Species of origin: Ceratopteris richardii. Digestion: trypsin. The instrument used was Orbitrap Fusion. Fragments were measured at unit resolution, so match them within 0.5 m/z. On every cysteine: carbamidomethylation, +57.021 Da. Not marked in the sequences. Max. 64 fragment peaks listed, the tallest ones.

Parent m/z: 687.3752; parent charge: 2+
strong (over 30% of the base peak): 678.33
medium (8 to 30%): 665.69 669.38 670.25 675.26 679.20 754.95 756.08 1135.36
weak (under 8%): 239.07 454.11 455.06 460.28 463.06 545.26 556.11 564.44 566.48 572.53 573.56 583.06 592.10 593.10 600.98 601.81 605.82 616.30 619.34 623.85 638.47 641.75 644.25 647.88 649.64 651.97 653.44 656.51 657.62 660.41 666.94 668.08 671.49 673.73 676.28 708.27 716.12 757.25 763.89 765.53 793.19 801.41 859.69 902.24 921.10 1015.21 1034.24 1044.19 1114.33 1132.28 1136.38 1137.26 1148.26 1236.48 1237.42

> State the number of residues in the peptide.
12 residues.

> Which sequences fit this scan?
HTTIQFTGEVLK (confident)

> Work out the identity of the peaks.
{"y5": 545.26, "p-18^2+": 678.33, "y7": 793.19, "b9": 1015.21, "b10": 1114.33, "y10": 1135.36, "y10 isotope": 1136.38, "y11": 1236.48, "y11 isotope": 1237.42}

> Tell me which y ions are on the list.
y5, y7, y10 and y11.

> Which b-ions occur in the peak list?
b9 and b10.

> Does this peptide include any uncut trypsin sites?
Count: 0.